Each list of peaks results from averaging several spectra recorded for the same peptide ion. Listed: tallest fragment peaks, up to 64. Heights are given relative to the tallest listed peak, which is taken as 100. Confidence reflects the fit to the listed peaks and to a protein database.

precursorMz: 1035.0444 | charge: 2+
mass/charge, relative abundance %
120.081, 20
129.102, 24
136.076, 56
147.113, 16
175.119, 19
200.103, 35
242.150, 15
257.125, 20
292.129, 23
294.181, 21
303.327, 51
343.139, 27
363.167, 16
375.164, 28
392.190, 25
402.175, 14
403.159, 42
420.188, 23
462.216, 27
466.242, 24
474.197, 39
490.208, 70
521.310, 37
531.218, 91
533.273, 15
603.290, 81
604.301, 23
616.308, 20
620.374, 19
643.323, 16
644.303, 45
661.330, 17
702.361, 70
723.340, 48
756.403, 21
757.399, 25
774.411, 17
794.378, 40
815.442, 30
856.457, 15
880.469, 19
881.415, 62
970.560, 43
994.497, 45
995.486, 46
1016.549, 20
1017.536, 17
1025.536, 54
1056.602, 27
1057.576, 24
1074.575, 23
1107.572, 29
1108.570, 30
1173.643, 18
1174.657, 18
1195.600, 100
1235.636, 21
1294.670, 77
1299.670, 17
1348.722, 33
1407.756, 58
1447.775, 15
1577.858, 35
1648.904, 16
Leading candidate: [+43.0058]-FGNFLVLQLLSAGAEYQR
Estimated confidence: 0.99
Mods: carbamylation on the N-terminus | Molecular formula: C95H145N25O27 | Bond coverage: 10 of 17 | Source protein: Ribosomal RNA large subunit methyltransferase I (rlmI, P75876) | Location: 120-137 | Organism: Escherichia coli | Residues the ladder does not order: F1-L5, G13-E15, Y16-Q17
Fragment ions:
175.119	y1 +R
466.242	y3 +YQ
723.340	y6 +GAE
794.378	y7 +A
881.415	y8 +S
994.497	y9 +L
1107.572	y10 +L
1235.636	y11 +Q
1348.722	y12 +L
1447.775	y13 +V
1057.576	b9-H2O
200.103	int AGA
120.081	imm F
136.076	imm Y
995.486	y9 13C
1108.570	y10 13C

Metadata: The sample derives from Escherichia coli. Fragmented using HCD.